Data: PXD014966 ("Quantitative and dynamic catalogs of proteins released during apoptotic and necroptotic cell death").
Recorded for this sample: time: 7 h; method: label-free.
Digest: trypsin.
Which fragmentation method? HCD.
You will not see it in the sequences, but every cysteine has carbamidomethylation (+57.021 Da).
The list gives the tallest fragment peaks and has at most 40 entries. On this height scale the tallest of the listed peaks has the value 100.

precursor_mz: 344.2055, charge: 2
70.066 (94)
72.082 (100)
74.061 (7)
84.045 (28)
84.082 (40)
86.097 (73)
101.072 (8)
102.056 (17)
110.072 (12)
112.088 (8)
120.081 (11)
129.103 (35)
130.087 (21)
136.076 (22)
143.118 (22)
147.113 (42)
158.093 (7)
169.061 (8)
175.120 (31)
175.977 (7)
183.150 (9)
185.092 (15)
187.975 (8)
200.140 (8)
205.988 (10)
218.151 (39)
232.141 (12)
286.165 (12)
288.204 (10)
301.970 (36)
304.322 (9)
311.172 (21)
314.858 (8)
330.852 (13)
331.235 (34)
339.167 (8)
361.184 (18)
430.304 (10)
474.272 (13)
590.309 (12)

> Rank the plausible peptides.
EGAVLAK
Match probability: 95%

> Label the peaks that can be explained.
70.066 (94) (unknown)
72.082 (100) (imm(V))
74.061 (7) (unknown)
84.045 (28) (imm(E-H2O))
84.082 (40) (imm(K-NH3))
86.097 (73) (imm(L/I))
101.072 (8) (unknown)
102.056 (17) (a1)
110.072 (12) (unknown)
112.088 (8) (unknown)
120.081 (11) (unknown)
129.103 (35) (y1-H2O)
130.087 (21) (y1-NH3)
136.076 (22) (unknown)
143.118 (22) (unknown)
147.113 (42) (y1)
158.093 (7) (unknown)
169.061 (8) (b2-H2O)
175.120 (31) (unknown)
175.977 (7) (unknown)
183.150 (9) (unknown)
185.092 (15) (unknown)
187.975 (8) (unknown)
200.140 (8) (y2-H2O)
205.988 (10) (unknown)
218.151 (39) (y2)
232.141 (12) (unknown)
286.165 (12) (unknown)
288.204 (10) (unknown)
301.970 (36) (unknown)
304.322 (9) (unknown)
311.172 (21) (unknown)
314.858 (8) (unknown)
330.852 (13) (unknown)
331.235 (34) (y3)
339.167 (8) (b4-H2O)
361.184 (18) (unknown)
430.304 (10) (y4)
474.272 (13) (unknown)
590.309 (12) (unknown)

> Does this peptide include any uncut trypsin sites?
Zero missed sites.